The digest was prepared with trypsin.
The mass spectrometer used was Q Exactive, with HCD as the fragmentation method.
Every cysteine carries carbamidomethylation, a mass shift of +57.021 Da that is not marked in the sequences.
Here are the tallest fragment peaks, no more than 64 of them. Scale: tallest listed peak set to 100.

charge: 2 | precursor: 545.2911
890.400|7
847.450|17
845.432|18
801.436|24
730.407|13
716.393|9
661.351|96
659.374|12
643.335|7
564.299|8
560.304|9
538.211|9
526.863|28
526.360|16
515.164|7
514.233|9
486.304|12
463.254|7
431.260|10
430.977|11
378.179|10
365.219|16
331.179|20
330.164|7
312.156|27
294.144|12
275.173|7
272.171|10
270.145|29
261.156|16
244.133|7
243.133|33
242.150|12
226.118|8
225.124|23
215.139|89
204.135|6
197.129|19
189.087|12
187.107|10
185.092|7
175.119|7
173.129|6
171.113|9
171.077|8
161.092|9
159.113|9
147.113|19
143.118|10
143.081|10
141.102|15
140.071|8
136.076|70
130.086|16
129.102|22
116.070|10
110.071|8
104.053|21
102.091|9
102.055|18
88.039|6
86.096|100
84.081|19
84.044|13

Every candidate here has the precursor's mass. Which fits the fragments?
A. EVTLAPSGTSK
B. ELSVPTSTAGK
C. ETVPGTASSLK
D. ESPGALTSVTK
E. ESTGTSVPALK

Candidate B.

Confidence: very high
Fragment matches:
84.044: E-H2O immonium
84.081: K-NH3 immonium
86.096: L/I immonium
102.055: a1
129.102: y1-H2O
130.086: y1-NH3
147.113: y1
161.092: TS-CO internal
171.077: TS-H2O internal
187.107: y2-NH3
189.087: TS internal
197.129: VP internal
204.135: y2
215.139: a2
225.124: b2-H2O
243.133: b2
275.173: y3
312.156: b3-H2O
330.164: b3
331.179: y7++
463.254: y5
564.299: y6
643.335: y7-H2O
661.351: y7
847.450: y9